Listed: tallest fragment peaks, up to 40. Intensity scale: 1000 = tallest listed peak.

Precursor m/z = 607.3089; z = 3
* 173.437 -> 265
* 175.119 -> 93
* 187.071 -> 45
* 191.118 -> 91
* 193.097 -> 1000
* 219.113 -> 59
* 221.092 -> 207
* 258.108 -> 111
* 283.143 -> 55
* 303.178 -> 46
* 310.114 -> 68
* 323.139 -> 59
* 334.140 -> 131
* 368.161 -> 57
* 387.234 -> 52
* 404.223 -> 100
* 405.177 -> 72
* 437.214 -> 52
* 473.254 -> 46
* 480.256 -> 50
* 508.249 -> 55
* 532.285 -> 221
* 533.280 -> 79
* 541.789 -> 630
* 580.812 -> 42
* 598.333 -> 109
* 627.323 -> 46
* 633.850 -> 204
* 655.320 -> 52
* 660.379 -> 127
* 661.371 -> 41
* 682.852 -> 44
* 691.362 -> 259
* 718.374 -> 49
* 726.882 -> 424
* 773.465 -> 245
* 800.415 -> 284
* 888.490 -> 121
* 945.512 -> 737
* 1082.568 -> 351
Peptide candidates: {"GYFADALHGDLKQTQR": "99%"}
Modifications: none | Chemical formula: C80H122N24O25 | Monoisotopic mass: 1818.9013 Da | Intensity explained: 90% | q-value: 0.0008 | Stretches of unproven order: G1-Y2
Ions assigned:
m/z 175.119: y_1
m/z 187.071: AD internal
m/z 191.118: FA-CO internal
m/z 193.097: a_2
m/z 219.113: FA internal
m/z 221.092: b_2
m/z 258.108: ADA internal
m/z 303.178: y_2
m/z 310.114: HGD internal
m/z 334.140: FAD internal
m/z 368.161: b_3
m/z 387.234: y_6 2+
m/z 404.223: y_3
m/z 405.177: FADA internal
m/z 437.214: DALH internal
m/z 532.285: y_4
m/z 533.280: y_9-NH3 2+
m/z 541.789: y_9 2+
m/z 598.333: y_10 2+
m/z 633.850: y_11 2+
m/z 660.379: y_5
m/z 682.852: y_12-NH3 2+
m/z 691.362: y_12 2+
m/z 718.374: y_13-NH3 2+
m/z 726.882: y_13 2+
m/z 773.465: y_6
m/z 800.415: y_14 2+
m/z 888.490: y_7
m/z 945.512: y_8
m/z 1082.568: y_9

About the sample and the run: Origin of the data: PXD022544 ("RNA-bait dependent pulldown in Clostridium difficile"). Sample source (organism): Clostridioides difficile 630. Proteolytic enzyme: trypsin. Note that the data were acquired on Orbitrap Fusion with HCD fragmentation.